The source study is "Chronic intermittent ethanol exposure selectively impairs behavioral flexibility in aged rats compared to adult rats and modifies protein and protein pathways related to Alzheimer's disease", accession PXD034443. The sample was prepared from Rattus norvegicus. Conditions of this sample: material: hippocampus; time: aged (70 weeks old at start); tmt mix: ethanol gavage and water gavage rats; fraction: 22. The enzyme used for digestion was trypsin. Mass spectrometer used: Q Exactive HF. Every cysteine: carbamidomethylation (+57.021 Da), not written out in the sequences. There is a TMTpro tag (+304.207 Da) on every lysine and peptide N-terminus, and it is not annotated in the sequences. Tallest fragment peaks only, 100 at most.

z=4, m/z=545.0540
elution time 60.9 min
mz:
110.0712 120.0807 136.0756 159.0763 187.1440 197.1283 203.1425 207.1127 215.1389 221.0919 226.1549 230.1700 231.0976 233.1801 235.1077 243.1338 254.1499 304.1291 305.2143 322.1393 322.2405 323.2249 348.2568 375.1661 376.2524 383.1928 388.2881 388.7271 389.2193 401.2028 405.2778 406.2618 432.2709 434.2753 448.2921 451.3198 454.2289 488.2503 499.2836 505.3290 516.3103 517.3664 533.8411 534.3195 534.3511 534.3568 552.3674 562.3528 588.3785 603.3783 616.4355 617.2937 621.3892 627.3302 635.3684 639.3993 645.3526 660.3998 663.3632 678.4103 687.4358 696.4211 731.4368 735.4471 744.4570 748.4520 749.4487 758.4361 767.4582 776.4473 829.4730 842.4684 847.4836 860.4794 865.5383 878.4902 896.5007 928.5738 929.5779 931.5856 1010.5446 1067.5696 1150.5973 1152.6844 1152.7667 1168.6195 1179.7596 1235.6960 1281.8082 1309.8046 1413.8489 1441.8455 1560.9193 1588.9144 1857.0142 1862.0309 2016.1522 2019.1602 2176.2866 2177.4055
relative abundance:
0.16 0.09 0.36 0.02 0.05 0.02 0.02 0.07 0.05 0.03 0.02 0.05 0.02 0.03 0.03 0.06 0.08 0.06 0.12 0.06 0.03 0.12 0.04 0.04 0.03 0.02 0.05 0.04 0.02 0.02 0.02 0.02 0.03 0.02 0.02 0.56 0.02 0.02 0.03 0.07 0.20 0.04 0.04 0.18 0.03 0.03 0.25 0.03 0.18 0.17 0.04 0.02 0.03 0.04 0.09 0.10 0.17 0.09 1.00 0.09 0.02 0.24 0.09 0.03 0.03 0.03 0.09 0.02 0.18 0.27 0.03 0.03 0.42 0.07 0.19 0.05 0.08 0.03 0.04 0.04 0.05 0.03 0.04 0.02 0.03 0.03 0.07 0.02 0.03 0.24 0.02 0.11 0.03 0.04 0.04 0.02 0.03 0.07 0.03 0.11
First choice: QTEIAYGTLEAGSTK
Match confidence: 99%
PTMs: only the fixed ones
Molecular formula: C83[13C]14H159N19[15N]4O32
Calculated mass: 2176.1873 Da
Error: -0.2 ppm
Intensity explained: 62%
Organism: Rattus norvegicus
Precursor neutral mass: 2176.187 Da
Residues the ladder does not order: Q1-T2
Fragment assignments: y1 451.3198; y2 552.3674; y3 639.3993; y4 696.4211; y5 767.4582; y6 896.5007; b2 534.3195; b3 663.3632; b4 776.4473; b5 847.4836; b6 1010.5446; b7 1067.5696; b8 1168.6195; y2-18 534.3568; y3-18 621.3892; y4-18 678.4103; y5-18 749.4487; y6-18 878.4902; b2-18 516.3103; b3-18 645.3526; b4-18 758.4361; b5-18 829.4730; b8-18 1150.5973; a1 405.2778; a3 635.3684; a4 748.4520; internal-GT 159.0763; internal-TL-28 187.1440; internal-TL-18 197.1283; internal-AY-28 207.1127; internal-TL 215.1389; internal-YG 221.0919; internal-TE 231.0976; internal-AY 235.1077; internal-EI 243.1338; internal-YGT-18 304.1291; internal-YGT 322.1393; internal-GTLE 401.2028; imm Y 136.0756; intact tag 305.2143